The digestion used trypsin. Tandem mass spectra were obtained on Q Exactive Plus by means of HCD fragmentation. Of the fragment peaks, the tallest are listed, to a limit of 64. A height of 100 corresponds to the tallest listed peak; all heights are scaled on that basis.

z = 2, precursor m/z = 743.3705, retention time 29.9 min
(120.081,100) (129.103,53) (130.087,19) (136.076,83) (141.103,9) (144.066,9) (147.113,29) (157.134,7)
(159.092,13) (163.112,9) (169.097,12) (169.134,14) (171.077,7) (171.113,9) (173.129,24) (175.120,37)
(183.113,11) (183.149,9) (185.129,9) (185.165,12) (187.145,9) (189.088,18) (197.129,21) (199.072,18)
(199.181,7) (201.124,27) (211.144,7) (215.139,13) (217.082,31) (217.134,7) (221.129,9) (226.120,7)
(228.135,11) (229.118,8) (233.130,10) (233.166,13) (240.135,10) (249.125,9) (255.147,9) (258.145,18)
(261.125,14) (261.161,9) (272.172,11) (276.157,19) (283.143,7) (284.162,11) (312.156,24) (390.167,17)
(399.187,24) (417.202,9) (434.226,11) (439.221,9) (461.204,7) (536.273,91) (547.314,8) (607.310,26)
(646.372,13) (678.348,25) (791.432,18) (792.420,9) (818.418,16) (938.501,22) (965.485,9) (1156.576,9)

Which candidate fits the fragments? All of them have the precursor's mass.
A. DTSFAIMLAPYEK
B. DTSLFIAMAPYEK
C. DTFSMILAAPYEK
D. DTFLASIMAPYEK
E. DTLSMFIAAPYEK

E
The matched b and y ions number 6 for A, 7 for B, 8 for C, 6 for D and 11 for E.

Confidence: 99%
Assigned peaks:
- 120.081: Imm-F
- 129.103: y1-H2O
- 130.087: y1-NH3
- 136.076: Imm-Y
- 141.103: int(AP-CO)
- 147.113: y1
- 157.134: int(IA-CO)
- 169.097: int(AP)
- 173.129: int(LS-CO)
- 183.113: int(LS-H2O)
- 185.129: int(IA)
- 187.145: int(TL-CO)
- 189.088: a2
- 197.129: int(TL-H2O)
- 199.072: b2-H2O
- 201.124: int(LS)
- 215.139: int(TL)
- 217.082: b2
- 233.130: int(PY-CO)
- 233.166: int(FI-CO)
- 240.135: int(AAP)
- 258.145: y2-H2O
- 261.125: int(PY)
- 261.161: int(FI)
- 276.157: y2
- 312.156: b3-H2O
- 390.167: int(PYE)
- 399.187: b4-H2O
- 417.202: b4
- 439.221: y3
- 461.204: int(APYE)
- 536.273: y4
- 607.310: y5
- 678.348: y6
- 791.432: y7
- 938.501: y8
- 1156.576: y10